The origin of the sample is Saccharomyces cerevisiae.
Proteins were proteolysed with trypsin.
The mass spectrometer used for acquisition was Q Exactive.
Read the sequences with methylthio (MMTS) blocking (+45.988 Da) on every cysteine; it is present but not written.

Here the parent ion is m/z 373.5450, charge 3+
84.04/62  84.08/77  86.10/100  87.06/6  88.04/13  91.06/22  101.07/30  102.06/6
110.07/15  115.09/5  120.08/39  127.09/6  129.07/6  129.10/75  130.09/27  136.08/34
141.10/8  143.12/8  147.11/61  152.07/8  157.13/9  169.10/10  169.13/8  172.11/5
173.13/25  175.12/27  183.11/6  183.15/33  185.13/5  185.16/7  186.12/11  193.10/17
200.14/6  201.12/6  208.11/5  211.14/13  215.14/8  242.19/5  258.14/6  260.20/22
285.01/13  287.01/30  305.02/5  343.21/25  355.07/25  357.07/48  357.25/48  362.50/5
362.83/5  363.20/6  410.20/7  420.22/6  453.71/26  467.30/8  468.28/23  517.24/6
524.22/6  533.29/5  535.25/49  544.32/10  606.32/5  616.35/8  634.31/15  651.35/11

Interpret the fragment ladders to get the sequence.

Precursor at m/z 373.5450 and 3+, hence neutral mass 1117.613 Da.

In the y series, reading runs from the C-terminus and begins at water plus a proton (19.018):
y1 147.11: +128.09 = K
y2 260.20: +113.09 = L/I
y3 357.25: +97.05 = P
From the last y ion to the whole peptide (MH+): 761.37 = a gap that this step does not resolve

b ions in order from the N-terminus, measured from a proton (1.007):
b2 200.14: +199.13 = a gap that could be A + K
b3 363.20: +163.06 = Y
b4 420.22: +57.02 = G
b5 535.25: +115.03 = D
b6 634.31: +99.06 = V

Joining the ladders at b 634.31 and y 357.25: 128.07 = Q

The steps fix [199.13 Da]YGDVQPLK, where a mass stands for residues that they leave open. Each L may be isoleucine.

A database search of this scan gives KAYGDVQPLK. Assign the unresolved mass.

KA weighs 199.132, for the gap of 199.13.
The peptide's calculated mass is 1117.613 Da.

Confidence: firm, 99%
Peaks accounted for:
immonium Q-NH3	84.04
immonium K-NH3	84.08
immonium L/I	86.10
immonium D	88.04
immonium Q	101.07
y1-H2O	129.10
y1-NH3	130.09
immonium Y	136.08
y1	147.11
b2-NH3	183.11
b2	200.14
y2-H2O	242.19
y2	260.20
y3	357.25
b3	363.20
b4	420.22
y4-H2O	467.30
y4-NH3	468.28
b5-H2O	517.24
b5	535.25
a6	606.32
b6	634.31